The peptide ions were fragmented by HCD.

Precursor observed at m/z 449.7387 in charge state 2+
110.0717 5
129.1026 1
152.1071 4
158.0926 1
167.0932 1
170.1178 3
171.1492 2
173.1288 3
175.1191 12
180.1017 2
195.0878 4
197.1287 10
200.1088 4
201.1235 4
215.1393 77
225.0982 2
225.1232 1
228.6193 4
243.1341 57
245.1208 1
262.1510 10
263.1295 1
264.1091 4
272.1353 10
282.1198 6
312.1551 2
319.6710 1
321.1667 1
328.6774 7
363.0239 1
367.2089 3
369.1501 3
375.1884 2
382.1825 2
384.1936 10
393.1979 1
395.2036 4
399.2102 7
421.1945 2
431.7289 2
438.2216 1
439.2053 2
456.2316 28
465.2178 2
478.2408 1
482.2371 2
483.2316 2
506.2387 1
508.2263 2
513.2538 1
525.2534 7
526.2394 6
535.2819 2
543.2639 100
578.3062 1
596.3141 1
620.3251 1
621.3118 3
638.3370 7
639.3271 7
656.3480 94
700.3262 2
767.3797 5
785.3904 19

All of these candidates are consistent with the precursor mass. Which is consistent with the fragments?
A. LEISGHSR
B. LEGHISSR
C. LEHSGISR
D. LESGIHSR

A
b and y ions matched in the spectrum: 12 for A, 7 for B, 7 for C and 8 for D.

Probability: 0.99
Peaks accounted for: 110.0717 -> immonium H; 158.0926 -> y1-17; 167.0932 -> GH-28 internal; 173.1288 -> IS-28 internal; 175.1191 -> y1; 195.0878 -> GH internal; 201.1235 -> IS internal; 215.1393 -> a2; 225.0982 -> HS internal; 225.1232 -> b2-18; 228.6193 -> y4(2+); 243.1341 -> b2; 262.1510 -> y2; 263.1295 -> y5-18(2+); 264.1091 -> SGH-18 internal; 272.1353 -> y5(2+); 282.1198 -> SGH internal; 319.6710 -> y6-18(2+); 328.6774 -> y6(2+); 369.1501 -> SGHS internal; 382.1825 -> y3-17; 384.1936 -> y7-18(2+); 393.1979 -> y7(2+); 395.2036 -> ISGH internal; 399.2102 -> y3; 438.2216 -> y4-18; 439.2053 -> y4-17; 456.2316 -> y4; 525.2534 -> y5-18; 526.2394 -> y5-17; 543.2639 -> y5; 638.3370 -> y6-18; 639.3271 -> y6-17; 656.3480 -> y6; 767.3797 -> y7-18; 785.3904 -> y7